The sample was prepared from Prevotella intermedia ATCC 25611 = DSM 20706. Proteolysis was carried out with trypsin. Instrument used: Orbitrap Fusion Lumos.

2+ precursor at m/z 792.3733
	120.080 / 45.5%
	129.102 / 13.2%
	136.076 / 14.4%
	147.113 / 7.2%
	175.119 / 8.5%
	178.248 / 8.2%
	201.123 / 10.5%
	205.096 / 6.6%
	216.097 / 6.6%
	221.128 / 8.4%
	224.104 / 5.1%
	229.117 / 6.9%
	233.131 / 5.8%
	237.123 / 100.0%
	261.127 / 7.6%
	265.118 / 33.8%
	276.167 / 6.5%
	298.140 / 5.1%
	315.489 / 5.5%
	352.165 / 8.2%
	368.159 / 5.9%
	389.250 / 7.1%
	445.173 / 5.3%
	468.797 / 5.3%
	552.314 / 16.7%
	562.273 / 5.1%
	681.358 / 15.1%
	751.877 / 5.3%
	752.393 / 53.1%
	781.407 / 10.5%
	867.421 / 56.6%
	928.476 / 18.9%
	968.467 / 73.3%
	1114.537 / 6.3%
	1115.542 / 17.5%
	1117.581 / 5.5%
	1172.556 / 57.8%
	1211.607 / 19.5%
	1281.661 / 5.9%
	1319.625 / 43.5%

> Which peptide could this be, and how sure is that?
{"TYFGFTDAEYITR": 0.99}

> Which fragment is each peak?
237.12 a2
968.47 y8
1172.56 y10
867.42 y7
752.39 y6
120.08 immonium F
1319.63 y11
265.12 b2
1115.54 y9
552.31 y4
681.36 y5
136.08 immonium Y
175.12 y1
352.17 FGF internal
389.25 y3
205.10 FG internal
276.17 y2
368.16 YFG internal

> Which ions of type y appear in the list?
y1, y2, y3, y4, y5, y6, y7, y8, y9, y10 and y11.

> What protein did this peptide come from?
Interpain A (pin0048, A9J7N5), residues 299 to 311 (shared; other genes: 11).